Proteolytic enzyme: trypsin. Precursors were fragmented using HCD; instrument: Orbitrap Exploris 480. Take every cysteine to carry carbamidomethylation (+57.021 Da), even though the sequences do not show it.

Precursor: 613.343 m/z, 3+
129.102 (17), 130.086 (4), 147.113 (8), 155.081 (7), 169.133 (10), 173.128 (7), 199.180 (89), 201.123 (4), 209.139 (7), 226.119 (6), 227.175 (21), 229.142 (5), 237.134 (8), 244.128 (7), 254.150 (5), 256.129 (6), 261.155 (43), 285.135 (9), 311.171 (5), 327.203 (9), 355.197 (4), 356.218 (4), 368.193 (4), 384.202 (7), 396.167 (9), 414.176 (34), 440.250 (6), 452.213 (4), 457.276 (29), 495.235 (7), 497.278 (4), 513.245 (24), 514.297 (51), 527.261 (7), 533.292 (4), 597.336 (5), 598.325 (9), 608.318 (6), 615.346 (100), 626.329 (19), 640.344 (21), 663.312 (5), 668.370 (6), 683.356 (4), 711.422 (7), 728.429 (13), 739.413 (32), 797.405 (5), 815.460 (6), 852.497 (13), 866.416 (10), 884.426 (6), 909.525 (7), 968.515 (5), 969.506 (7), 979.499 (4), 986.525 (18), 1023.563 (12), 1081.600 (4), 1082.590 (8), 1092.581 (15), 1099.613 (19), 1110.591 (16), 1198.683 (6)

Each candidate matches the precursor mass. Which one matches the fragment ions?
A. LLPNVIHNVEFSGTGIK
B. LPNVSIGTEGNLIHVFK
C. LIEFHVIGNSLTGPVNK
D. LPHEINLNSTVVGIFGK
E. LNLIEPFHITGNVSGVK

Best fit: C
b and y ions matched: 3 for A, 2 for B, 20 for C, 2 for D and 1 for E.

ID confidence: 99%
Ion assignments: 129.10 [y1-H2O]; 130.09 [y1-NH3]; 147.11 [y1]; 155.08 [GP internal]; 173.13 [SL-CO internal]; 199.18 [a2]; 201.12 [SL internal]; 209.14 [HV-CO internal]; 227.18 [b2]; 229.14 [y4(2+)]; 237.13 [HV internal]; 244.13 [y2-NH3]; 254.15 [GPV internal]; 256.13 [TGP internal]; 261.16 [y2]; 285.14 [FH internal]; 311.17 [PVN internal]; 355.20 [TGPV internal]; 356.22 [b3]; 368.19 [GPVN internal]; 384.20 [FHV internal]; 396.17 [EFH-H2O internal]; 414.18 [EFH internal]; 440.25 [y4-NH3]; 457.28 [y4]; 513.25 [EFHV internal]; 514.30 [y5]; 527.26 [IEFH internal]; 597.34 [y6-H2O]; 615.35 [y6]; 640.34 [b5]; 668.37 [y13(2+)]; 711.42 [a6]; 728.43 [y7]; 739.41 [b6]; 815.46 [y8]; 852.50 [b7]; 909.53 [b8]; 968.52 [y10-H2O]; 969.51 [y10-NH3]; 986.53 [y10]; 1023.56 [b9]; 1081.60 [y11-H2O]; 1082.59 [y11-NH3]; 1092.58 [b10-H2O]; 1099.61 [y11]; 1110.59 [b10]; 1198.68 [y12]